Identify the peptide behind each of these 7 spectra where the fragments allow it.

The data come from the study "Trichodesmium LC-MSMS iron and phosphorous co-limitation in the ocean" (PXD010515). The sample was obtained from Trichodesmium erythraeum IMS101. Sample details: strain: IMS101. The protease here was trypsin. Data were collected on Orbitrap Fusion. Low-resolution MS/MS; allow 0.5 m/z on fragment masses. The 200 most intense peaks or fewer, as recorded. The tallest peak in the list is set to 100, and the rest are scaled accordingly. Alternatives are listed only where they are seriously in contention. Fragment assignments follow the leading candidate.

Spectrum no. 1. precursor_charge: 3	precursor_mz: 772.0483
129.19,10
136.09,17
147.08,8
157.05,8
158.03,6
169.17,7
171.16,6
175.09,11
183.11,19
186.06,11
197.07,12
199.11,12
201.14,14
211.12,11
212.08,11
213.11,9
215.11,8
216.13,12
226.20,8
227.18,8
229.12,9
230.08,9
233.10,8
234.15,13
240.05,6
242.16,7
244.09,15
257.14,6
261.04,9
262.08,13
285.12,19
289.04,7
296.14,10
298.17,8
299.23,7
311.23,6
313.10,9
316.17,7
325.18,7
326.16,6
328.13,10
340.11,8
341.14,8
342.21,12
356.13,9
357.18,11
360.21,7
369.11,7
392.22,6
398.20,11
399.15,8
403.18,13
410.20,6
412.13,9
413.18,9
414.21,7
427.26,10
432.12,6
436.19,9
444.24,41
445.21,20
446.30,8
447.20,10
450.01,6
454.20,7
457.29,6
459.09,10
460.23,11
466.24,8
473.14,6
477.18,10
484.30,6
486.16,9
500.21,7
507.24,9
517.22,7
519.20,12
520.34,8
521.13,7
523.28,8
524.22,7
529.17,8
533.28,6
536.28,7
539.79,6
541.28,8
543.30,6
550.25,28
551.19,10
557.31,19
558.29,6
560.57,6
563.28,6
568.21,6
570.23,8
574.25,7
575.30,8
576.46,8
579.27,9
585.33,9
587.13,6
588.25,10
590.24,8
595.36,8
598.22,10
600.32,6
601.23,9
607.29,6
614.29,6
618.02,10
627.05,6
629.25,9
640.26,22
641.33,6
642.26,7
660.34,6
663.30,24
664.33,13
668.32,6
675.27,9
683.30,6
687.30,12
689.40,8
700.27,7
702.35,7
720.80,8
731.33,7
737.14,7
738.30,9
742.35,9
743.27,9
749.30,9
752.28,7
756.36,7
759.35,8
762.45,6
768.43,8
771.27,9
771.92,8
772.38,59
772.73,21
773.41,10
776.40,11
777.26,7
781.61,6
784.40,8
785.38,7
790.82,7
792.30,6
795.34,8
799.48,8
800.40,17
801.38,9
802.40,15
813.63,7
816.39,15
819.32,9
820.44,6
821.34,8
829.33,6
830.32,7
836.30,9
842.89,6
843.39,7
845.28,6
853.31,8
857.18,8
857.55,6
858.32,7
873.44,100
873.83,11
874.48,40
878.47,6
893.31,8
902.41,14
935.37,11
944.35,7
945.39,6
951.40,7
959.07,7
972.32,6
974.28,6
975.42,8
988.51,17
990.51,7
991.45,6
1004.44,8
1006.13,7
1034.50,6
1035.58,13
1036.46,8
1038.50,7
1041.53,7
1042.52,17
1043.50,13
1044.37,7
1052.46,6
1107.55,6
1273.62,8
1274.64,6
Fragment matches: nothing assigned
Possible identities: no confident match
Observed mass: 2313.123 Da

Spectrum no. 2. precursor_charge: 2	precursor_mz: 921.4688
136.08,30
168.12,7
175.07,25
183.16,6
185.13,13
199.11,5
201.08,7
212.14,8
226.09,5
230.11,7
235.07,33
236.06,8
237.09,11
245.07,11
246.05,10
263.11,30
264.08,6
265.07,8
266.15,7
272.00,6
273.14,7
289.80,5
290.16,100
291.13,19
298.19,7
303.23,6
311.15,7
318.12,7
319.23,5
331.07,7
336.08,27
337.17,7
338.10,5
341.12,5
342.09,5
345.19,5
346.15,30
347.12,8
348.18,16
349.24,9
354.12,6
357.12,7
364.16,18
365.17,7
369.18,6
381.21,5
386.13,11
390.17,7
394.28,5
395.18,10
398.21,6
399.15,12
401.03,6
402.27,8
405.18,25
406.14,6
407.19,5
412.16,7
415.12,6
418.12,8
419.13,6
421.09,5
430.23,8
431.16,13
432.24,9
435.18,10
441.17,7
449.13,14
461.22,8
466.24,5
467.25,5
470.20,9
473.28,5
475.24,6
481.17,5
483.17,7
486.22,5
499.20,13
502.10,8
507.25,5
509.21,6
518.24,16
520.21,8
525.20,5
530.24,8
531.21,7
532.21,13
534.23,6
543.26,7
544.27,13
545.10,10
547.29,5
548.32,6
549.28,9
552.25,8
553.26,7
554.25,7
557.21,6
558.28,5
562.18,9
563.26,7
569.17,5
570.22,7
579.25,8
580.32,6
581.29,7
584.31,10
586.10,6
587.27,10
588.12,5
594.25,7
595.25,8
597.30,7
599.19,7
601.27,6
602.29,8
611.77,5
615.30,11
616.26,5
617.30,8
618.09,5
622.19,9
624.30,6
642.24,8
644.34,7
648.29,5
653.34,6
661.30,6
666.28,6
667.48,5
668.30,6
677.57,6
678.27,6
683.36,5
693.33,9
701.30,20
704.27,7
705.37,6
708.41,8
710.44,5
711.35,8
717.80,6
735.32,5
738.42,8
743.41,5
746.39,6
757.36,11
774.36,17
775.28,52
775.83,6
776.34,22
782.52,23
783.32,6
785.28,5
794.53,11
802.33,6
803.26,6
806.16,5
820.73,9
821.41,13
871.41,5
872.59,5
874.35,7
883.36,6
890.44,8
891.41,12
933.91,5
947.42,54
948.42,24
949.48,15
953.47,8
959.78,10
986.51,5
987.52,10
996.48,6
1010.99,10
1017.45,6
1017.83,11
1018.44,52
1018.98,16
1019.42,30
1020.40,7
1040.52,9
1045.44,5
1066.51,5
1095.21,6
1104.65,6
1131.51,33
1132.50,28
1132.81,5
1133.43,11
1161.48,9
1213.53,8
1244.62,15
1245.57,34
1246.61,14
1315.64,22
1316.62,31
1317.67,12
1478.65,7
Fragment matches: nothing assigned
Possible identities: no peptide assigned
Observed mass: 1840.923 Da

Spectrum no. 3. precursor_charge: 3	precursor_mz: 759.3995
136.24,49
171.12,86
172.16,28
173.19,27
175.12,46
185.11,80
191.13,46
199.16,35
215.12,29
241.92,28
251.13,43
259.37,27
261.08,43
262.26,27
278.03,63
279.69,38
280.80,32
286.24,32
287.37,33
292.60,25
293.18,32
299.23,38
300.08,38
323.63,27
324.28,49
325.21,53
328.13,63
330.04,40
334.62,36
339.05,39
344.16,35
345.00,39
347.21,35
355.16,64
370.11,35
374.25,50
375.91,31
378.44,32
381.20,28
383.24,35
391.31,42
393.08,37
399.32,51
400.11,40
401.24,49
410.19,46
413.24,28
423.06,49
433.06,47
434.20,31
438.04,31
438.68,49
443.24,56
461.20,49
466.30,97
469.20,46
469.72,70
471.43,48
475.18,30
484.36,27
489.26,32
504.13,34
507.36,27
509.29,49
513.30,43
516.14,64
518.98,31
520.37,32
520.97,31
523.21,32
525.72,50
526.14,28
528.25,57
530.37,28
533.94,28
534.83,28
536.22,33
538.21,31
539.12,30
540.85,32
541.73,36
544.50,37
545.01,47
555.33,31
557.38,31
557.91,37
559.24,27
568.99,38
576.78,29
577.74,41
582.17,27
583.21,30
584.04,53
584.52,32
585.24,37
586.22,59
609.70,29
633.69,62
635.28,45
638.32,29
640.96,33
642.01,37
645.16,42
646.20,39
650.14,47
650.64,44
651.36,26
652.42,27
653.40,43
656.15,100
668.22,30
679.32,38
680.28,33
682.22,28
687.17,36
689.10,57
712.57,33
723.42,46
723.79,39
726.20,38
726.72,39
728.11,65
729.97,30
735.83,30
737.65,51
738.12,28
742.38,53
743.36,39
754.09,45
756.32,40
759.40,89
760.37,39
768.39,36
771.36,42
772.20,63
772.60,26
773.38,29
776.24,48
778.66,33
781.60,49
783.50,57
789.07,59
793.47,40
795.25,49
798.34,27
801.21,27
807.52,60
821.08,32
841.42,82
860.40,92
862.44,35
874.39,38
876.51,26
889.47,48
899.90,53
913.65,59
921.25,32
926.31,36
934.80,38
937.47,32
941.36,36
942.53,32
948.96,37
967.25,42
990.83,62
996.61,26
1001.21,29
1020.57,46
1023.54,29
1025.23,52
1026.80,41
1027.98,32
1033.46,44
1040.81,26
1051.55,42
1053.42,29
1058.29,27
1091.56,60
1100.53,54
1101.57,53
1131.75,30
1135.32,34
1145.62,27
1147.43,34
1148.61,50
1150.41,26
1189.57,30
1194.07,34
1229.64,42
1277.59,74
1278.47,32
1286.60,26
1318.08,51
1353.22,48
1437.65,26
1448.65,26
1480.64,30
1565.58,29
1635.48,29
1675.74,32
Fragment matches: nothing assigned
Possible identities: no confident match
Observed mass: 2275.177 Da

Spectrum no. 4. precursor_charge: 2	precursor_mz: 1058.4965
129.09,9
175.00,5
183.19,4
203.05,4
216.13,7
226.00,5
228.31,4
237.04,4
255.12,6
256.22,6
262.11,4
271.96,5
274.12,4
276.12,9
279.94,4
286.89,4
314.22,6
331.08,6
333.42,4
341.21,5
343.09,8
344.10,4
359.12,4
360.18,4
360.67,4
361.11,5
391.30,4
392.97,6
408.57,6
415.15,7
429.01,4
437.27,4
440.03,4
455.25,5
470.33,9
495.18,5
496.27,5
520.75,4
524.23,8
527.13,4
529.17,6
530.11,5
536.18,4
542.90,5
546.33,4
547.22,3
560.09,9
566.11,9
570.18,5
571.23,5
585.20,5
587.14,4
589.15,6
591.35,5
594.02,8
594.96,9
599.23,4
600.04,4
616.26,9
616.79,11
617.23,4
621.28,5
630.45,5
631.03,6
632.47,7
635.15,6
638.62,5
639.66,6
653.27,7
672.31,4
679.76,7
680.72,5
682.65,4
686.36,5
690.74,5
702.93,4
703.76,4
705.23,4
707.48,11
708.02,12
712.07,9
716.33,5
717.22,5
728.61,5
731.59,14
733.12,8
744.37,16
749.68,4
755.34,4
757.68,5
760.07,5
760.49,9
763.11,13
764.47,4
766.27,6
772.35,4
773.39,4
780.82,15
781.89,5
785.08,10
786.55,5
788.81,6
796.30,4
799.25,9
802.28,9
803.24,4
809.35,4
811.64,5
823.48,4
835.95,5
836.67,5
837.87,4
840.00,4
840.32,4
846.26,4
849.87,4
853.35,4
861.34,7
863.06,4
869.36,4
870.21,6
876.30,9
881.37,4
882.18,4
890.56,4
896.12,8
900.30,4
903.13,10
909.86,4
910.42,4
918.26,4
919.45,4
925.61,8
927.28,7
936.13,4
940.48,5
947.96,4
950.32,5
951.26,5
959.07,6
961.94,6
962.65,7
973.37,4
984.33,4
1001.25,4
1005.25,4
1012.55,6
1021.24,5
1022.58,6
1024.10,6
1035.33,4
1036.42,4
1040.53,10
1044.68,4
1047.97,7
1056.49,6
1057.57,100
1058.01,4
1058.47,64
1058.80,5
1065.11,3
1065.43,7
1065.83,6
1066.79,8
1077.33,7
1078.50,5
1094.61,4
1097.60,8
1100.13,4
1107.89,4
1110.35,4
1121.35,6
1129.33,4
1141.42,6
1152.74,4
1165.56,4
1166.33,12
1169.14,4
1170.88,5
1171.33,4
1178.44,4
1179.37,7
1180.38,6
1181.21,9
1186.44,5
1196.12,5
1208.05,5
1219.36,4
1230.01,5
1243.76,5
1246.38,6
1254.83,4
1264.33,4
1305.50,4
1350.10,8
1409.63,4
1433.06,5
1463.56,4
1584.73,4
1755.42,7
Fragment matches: nothing assigned
Possible identities: unassigned
Observed mass: 2114.978 Da

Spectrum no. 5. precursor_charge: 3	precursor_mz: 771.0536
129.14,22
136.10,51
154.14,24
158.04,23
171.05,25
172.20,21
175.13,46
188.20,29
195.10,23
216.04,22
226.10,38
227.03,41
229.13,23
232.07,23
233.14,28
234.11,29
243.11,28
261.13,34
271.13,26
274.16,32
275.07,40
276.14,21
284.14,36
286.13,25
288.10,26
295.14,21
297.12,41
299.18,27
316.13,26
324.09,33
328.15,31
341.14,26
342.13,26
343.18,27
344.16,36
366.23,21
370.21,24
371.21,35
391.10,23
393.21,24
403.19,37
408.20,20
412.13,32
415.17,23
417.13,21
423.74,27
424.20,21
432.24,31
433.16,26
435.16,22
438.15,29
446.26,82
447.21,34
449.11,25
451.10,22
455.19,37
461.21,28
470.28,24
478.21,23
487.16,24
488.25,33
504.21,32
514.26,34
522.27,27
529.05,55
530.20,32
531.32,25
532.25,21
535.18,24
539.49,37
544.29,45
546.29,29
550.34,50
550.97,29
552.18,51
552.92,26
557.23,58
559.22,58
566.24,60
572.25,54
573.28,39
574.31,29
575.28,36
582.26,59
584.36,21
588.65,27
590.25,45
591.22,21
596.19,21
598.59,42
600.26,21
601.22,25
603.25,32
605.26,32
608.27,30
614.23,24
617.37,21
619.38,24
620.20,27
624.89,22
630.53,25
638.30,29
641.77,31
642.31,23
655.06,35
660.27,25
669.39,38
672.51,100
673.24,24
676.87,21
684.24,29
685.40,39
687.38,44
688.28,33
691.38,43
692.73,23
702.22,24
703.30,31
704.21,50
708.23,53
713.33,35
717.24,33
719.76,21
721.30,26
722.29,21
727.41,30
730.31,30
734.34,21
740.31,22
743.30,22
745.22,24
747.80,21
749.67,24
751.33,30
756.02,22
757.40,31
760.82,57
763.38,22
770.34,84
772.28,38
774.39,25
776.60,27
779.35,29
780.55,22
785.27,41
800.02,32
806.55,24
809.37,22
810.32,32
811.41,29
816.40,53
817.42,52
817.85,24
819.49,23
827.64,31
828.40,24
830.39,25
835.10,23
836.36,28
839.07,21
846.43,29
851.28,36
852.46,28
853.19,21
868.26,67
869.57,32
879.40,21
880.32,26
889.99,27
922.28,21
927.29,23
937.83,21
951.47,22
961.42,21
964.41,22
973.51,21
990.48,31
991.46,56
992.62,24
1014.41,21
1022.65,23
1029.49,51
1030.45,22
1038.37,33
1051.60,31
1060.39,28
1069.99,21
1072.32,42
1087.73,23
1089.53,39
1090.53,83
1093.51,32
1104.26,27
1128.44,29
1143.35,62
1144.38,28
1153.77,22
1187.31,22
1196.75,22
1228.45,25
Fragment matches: nothing assigned
Possible identities: unidentified
Observed mass: 2310.139 Da

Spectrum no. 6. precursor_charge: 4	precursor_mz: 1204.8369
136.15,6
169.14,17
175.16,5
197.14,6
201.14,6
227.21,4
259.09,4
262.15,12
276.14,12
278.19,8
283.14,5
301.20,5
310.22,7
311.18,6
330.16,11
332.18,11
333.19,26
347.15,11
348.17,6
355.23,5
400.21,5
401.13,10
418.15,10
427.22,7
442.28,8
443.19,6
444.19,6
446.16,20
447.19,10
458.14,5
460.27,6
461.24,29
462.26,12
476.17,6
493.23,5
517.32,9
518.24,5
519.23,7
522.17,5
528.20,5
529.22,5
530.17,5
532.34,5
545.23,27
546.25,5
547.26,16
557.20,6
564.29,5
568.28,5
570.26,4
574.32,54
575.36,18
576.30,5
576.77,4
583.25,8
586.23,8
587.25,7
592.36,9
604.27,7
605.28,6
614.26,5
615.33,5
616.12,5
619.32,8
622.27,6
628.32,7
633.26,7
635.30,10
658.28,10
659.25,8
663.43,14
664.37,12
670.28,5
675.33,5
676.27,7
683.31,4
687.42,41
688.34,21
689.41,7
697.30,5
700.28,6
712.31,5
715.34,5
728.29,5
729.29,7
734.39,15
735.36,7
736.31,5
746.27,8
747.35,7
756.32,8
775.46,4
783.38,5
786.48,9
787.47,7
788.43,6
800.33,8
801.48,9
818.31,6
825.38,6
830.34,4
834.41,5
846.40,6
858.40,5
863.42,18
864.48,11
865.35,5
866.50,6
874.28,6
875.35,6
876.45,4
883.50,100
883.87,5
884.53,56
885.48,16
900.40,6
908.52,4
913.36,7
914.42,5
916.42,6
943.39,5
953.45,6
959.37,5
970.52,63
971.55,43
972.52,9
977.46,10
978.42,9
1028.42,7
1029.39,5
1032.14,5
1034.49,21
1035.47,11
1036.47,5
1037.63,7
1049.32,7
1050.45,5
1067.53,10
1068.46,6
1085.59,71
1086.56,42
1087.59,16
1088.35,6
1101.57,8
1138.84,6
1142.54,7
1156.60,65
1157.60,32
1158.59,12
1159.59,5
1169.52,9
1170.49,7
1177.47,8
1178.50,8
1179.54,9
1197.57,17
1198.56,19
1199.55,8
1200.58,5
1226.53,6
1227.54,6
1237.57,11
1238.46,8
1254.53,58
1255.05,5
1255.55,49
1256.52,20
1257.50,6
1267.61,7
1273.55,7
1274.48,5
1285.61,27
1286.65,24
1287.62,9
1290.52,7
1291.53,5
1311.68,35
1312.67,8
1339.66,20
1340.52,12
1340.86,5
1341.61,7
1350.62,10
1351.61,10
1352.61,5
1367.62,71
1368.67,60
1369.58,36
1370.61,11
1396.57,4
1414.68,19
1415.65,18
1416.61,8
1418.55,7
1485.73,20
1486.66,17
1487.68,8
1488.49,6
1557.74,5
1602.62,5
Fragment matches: nothing assigned
Possible identities: unidentified
Observed mass: 4815.318 Da

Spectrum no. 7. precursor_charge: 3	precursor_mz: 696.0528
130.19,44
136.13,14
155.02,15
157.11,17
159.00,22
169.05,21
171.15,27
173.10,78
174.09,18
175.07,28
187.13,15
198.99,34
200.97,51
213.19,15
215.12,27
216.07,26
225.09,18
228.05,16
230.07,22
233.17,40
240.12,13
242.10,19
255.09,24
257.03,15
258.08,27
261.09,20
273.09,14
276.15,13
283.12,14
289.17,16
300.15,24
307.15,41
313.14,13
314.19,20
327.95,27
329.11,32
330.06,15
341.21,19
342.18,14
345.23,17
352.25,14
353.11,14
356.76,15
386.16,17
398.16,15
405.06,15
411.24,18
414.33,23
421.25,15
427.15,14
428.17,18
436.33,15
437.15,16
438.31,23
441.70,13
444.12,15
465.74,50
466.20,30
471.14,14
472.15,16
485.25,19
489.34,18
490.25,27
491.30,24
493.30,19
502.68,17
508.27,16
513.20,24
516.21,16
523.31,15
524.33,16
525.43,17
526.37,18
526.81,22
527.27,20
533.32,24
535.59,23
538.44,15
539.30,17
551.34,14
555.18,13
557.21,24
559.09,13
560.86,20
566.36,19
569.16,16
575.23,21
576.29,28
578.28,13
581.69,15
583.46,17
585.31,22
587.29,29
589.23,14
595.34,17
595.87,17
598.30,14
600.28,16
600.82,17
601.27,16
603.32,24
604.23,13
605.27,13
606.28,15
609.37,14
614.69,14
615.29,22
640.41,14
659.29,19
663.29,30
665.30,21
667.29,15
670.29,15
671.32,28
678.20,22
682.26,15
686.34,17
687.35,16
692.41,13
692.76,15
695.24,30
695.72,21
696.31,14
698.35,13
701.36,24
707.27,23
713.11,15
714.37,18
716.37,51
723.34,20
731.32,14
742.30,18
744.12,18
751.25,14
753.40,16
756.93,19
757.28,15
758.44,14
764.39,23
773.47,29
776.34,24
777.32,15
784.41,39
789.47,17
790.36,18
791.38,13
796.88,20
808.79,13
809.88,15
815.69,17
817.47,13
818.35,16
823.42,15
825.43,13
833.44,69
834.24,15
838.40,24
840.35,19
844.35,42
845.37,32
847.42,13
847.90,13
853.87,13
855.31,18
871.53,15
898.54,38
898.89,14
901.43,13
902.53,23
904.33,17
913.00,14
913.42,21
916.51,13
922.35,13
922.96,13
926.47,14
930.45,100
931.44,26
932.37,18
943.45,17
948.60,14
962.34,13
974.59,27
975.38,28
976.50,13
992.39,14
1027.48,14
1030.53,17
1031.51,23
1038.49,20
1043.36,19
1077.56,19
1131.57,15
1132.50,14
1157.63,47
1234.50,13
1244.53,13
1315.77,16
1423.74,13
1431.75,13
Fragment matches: nothing assigned
Possible identities: unidentified
Observed mass: 2085.137 Da